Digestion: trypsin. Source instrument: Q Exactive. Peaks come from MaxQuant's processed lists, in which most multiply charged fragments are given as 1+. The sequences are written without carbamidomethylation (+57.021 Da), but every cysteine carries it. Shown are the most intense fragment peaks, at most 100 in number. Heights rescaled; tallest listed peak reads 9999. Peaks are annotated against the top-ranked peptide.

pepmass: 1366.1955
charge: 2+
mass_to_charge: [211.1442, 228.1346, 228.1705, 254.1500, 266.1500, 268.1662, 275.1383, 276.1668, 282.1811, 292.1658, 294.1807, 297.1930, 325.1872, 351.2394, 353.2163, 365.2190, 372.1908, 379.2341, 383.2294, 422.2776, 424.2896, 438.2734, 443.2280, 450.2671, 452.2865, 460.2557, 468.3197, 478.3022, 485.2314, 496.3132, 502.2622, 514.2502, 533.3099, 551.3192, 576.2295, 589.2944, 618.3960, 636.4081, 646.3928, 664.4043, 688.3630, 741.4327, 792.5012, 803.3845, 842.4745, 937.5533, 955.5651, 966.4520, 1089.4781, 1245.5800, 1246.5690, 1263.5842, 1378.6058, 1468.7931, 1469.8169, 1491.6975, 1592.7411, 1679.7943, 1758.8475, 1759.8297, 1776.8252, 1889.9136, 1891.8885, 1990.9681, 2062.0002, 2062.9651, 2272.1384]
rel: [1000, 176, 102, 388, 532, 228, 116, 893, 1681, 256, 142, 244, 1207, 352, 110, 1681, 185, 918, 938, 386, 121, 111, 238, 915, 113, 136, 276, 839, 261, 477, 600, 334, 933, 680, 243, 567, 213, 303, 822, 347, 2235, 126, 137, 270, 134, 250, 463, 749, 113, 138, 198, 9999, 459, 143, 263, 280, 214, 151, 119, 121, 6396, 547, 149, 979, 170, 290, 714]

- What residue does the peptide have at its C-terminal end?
  Arginine, R.

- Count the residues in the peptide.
  Residues: 25.

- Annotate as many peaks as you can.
  211.1442  int. PL
266.1500  int. PAP
275.1383  b2-NH3
276.1668  y2
282.1811  int. APL
292.1658  b2
297.1930  int. KPA
353.2163  int. APLA
372.1908  b3-NH3
379.2341  int. PAPL
383.2294  int. PLAT
443.2280  b4-NH3
460.2557  b4
485.2314  y4-NH3
496.3132  int. PLATL
502.2622  y4
514.2502  int. PSTLD
551.3192  int. PAPLAT
576.2295  int. PAEYD
589.2944  y5
688.3630  y6
741.4327  b7
803.3845  y7
842.4745  b8
937.5533  b9-H2O
955.5651  b9
966.4520  y8
1245.5800  y11-H2O
1246.5690  y11-NH3
1263.5842  y11
1378.6058  y12
1468.7931  b14
1491.6975  y13
1592.7411  y14
1776.8252  y16
1889.9136  y17
1990.9681  y18
2062.0002  y19
2272.1384  y21

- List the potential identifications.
    YKPAPLATLPSTLDPAEYDVSPETR, secure

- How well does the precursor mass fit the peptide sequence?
  The theoretical m/z is 1366.1949, which gives an error of +0.4 ppm.

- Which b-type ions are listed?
  b2, b4, b7, b8, b9 and b14.

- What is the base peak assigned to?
  The m/z 1263.5842 peak is y11, meaning the last 11 residues (PAEYDVSPETR), charge 1+.

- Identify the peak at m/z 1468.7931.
  m/z 1468.7931: b14, the first 14 residues (YKPAPLATLPSTLD), charge 1+.